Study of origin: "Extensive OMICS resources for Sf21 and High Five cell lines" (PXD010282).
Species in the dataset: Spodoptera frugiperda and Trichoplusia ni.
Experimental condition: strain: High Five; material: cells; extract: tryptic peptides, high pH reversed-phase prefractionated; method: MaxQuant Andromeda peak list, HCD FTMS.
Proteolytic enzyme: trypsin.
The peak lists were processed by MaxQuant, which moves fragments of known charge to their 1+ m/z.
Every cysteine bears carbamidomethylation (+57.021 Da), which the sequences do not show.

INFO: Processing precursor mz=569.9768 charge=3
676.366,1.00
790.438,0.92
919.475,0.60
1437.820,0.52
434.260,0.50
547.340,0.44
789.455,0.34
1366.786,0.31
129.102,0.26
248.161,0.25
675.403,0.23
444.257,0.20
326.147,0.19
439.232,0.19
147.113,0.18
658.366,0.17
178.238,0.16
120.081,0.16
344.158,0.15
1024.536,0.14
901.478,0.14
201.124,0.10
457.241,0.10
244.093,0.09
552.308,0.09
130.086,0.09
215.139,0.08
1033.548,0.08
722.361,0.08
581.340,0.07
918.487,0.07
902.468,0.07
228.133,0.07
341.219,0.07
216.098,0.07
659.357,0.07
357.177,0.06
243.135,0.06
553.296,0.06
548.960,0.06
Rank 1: KLGTFEIEDQISVTK
Posterior probability: 99%
Alternatives: nothing close
PTMs: none; Mass error: -0.3 ppm; Intensity explained: 69%; Species: Trichoplusia ni; Observed mass: 1706.909 Da; Order taken from the database: K1-E6, S12-V13
Peak assignments:
676.366,1.00 = b6
790.438,0.92 = y7
919.475,0.60 = y8
1437.820,0.52 = ?
434.260,0.50 = y4
547.340,0.44 = y5
789.455,0.34 = b7
1366.786,0.31 = ?
129.102,0.26 = y1-H2O
248.161,0.25 = y2
675.403,0.23 = y6
444.257,0.20 = ?
326.147,0.19 = ?
439.232,0.19 = ?
147.113,0.18 = y1
658.366,0.17 = b6-H2O
178.238,0.16 = ?
120.081,0.16 = imm. F
344.158,0.15 = ?
1024.536,0.14 = ?
901.478,0.14 = b8-NH3
201.124,0.10 = int IS
457.241,0.10 = ?
244.093,0.09 = int DQ
552.308,0.09 = ?
130.086,0.09 = y1-NH3
215.139,0.08 = int EI-CO
1033.548,0.08 = ?
722.361,0.08 = b13-NH3(2+)
581.340,0.07 = ?
918.487,0.07 = b8
902.468,0.07 = ?
228.133,0.07 = ?
341.219,0.07 = ?
216.098,0.07 = int DQ-CO
659.357,0.07 = ?
357.177,0.06 = int DQI
243.135,0.06 = int EI
553.296,0.06 = ?
548.960,0.06 = ?